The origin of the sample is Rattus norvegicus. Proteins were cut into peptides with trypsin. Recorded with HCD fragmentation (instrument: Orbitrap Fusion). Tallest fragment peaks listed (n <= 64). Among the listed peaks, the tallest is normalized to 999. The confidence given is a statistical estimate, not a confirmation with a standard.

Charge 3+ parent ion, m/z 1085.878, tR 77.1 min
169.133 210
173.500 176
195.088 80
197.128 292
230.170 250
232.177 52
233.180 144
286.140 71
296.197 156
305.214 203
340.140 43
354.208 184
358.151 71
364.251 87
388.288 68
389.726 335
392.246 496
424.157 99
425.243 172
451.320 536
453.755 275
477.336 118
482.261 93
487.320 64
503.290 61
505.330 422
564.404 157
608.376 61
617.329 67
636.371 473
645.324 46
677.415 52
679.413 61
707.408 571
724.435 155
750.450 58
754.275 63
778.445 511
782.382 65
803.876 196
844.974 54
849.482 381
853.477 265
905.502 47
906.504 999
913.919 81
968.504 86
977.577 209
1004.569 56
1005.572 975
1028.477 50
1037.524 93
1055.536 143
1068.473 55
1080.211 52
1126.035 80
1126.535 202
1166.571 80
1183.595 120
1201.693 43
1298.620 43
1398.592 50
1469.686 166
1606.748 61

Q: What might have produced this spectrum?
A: [TMTpro]-SIMAAAGVPVVEGYHGNDQSDEC[Carbamidomethyl]LK[TMTpro]
Est. probability: 0.99
Close rivals: n/a

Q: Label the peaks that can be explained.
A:
ion	m/z
internal VP-CO	169.133
internal HG	195.088
internal VP	197.128
internal VEG	286.140
internal VPV	296.197
tag ion	305.214
y3-NH3 2+	354.208
internal GYH	358.151
a1	364.251
b1	392.246
internal HGND	424.157
y1	451.320
a2	477.336
internal PVVEG	482.261
b2-H2O	487.320
b2	505.330
y2	564.404
a3	608.376
b3	636.371
internal PVVEGY	645.324
a4	679.413
b4	707.408
y3	724.435
a5	750.450
b5	778.445
y11 2+	803.876
b6	849.482
y4	853.477
b7	906.504
y13 2+	913.919
y5	968.504
a8	977.577
b8	1005.572
y6-H2O	1037.524
y6	1055.536
precursor-NH3 3+	1080.211
y17 2+	1126.035
y17 2+ iso1	1126.535
y7-NH3	1166.571
y7	1183.595
b10	1201.693
y8	1298.620
y10	1469.686
y11	1606.748